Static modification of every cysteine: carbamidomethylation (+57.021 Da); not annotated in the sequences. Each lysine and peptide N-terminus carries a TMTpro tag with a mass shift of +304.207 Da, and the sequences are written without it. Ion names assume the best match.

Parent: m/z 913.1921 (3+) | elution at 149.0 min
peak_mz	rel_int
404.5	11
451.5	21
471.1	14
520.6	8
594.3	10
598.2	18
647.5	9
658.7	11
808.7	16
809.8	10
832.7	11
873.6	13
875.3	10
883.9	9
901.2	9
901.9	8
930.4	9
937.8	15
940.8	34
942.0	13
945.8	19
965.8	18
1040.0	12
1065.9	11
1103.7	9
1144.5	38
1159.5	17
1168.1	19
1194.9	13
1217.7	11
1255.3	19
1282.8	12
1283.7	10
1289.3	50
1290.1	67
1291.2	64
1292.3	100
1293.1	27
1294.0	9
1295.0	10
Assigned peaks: 451.5 -> y1 +K | 883.9 -> y2 +K | 940.8 -> y3 +G | 471.1 -> y3(2+) | 1040.0 -> y4 +V | 520.6 -> y4(2+) | 594.3 -> y5(2+) +F | 658.7 -> y6(2+) +E | 901.2 -> y10(2+) | 965.8 -> y11(2+) +E | 1103.7 -> y13(2+) +YL | 404.5 -> b1 +V | 808.7 -> b4 +QYL | 937.8 -> b5 +E | 1065.9 -> b6 +Q | 1194.9 -> b7 +E | 598.2 -> b7(2+) | 647.5 -> b8(2+) +V | 1144.5 -> b14(2+) | 809.8 -> b4 13C | 942.0 -> y3 13C
Call: VQYLEQEVEEFVGKK
Estimated confidence: confident
Chemical formula: C107[13C]21H204N22[15N]6O36; Bond coverage: 13 of 14; From protein: BAG family molecular chaperone regulator 4 (BAG4, O95429); Observed mass: 2736.554 Da; Residues whose order the peaks leave open: Y3-L4

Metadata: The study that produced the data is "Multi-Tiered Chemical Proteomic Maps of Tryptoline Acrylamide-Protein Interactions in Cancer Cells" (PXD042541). The biological source of the sample is Homo sapiens. Recorded for this sample: strain: Ramos; material: cells. The proteins had been digested by trypsin. The spectra were recorded with CID fragmentation. Fragment tolerance: 0.5 m/z.